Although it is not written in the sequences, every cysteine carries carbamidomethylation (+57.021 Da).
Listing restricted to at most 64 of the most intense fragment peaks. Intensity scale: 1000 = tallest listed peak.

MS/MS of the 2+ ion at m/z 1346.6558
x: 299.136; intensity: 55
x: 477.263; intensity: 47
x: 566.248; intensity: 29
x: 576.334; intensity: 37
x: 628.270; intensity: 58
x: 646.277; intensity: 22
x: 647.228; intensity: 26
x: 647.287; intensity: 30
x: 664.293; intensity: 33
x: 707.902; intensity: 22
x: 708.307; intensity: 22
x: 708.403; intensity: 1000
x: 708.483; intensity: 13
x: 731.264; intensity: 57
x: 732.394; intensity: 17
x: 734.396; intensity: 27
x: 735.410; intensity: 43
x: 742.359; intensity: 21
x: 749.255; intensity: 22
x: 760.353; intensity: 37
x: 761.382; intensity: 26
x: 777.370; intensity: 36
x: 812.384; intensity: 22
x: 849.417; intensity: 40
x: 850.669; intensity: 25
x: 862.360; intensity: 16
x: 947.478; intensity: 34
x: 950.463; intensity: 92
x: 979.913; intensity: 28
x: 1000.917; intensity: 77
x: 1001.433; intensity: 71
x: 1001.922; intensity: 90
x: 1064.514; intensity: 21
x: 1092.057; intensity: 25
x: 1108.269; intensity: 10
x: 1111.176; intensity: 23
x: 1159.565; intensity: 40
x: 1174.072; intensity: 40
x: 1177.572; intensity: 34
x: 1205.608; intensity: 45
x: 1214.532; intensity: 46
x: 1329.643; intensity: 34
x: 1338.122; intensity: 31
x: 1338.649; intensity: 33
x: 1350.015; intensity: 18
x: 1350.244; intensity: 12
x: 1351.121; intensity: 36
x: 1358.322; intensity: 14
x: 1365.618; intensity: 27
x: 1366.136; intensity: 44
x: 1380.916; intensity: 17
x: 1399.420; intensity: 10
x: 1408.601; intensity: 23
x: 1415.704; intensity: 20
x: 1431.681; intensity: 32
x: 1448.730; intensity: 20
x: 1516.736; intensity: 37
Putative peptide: SGGPYTTIATNITSTNYTDTGVATGTK
Probability: 90%
Theoretical neutral mass: 2691.2875 Da; Precursor mass error: +3.5 ppm; Matched intensity: 17%; Bond coverage: 9 of 26; Protein: Carbohydrate binding family 6 (Cthe_2193, A3DHG6)
Identified fragments: b4 (299.14); y5 (477.26); y6 (576.33); b7-H2O (646.28); b7 (664.29); y8 (734.40); b8 (777.37); y9 (849.42); y10 (950.46); b12-NH3 (1159.57); p-NH3++ (1338.12); y15 (1516.74)

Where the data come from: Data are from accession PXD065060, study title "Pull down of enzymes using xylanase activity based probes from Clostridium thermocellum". organism=Acetivibrio thermocellus DSM 2360. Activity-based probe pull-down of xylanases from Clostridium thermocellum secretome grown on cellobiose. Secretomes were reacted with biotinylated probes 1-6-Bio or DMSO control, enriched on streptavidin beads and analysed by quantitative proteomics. Sample details: strain: DSM 2360; material: secretome; medium: MTC medium with cellobiose. Digestion enzyme: trypsin. These spectra were measured on timsTOF HT.